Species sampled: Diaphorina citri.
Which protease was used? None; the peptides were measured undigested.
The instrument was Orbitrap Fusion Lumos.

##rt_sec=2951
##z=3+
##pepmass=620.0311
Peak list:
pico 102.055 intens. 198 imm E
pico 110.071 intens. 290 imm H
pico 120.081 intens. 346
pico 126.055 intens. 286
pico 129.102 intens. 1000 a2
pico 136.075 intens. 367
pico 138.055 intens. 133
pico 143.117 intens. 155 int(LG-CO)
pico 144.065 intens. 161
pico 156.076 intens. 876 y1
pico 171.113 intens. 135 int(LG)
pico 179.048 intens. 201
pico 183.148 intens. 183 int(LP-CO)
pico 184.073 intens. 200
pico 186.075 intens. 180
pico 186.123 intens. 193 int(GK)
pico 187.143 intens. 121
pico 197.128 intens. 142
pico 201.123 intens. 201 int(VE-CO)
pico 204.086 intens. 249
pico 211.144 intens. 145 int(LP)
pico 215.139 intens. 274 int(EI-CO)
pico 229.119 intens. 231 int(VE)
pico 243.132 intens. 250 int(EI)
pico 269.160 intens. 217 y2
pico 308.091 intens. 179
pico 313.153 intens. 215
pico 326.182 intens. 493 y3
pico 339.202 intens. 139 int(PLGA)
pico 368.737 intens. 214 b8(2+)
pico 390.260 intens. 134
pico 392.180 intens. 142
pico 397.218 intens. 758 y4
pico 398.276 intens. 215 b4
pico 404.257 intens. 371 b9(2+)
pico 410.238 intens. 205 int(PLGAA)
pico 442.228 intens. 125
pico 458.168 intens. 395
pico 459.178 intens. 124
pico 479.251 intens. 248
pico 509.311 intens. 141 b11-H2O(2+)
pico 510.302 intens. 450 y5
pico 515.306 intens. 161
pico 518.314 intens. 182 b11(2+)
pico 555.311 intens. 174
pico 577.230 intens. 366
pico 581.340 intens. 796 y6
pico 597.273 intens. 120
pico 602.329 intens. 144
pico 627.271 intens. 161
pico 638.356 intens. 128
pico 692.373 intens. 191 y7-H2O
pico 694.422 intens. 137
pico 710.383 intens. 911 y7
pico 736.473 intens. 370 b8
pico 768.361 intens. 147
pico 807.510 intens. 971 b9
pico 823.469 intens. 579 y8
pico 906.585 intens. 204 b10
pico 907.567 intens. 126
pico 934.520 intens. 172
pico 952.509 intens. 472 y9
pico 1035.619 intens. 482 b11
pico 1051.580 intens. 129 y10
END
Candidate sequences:
1) VGKLPLGAAVEIEAIAGLH [99%]
Monoisotopic mass: 1857.0724 Da | Bonds covered: 12 of 18 | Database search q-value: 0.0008 | Source protein: Uncharacterized protein LOC103515295 (LOC103515295, A0A3Q0J5X8) | Taxon: Diaphorina citri | Measured neutral mass: 1857.071 Da | Order taken from the database: V1-L4, P5-A8